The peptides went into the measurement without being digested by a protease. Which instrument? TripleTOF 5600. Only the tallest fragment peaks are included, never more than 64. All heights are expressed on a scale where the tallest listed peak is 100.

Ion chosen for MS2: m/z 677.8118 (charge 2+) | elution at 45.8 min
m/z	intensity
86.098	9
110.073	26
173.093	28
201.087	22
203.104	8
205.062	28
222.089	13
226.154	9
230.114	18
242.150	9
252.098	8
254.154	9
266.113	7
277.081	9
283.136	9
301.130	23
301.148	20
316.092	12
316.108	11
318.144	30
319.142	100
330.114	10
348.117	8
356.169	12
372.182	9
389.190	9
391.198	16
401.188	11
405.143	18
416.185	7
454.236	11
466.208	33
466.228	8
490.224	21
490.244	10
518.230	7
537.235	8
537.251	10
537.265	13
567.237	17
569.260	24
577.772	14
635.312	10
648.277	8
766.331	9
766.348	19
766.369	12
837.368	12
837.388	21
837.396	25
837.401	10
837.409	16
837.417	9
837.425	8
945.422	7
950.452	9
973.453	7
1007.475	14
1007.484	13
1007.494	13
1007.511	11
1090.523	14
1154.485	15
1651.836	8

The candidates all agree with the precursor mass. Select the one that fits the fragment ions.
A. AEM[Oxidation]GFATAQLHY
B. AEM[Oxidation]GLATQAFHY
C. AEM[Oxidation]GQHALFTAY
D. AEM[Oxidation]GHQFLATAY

B

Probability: 0.99
Annotation: imm L/I 86.10 | imm H 110.07 | a2+ 173.09 | b2+ 201.09 | int(GLA) 242.15 | y2-H2O+ 301.13 | int(ATQ) 301.15 | y2+ 319.14 | b3-H2O+ 330.11 | b3+ 348.12 | int(AFH) 356.17 | b4+ 405.14 | y3+ 466.21 | b5+ 518.23 | y4+ 537.25 | y10-NH3++ 569.26 | y10++ 577.77 | y5-NH3+ 648.28 | y6+ 766.35 | y7+ 837.39 | y9+ 1007.49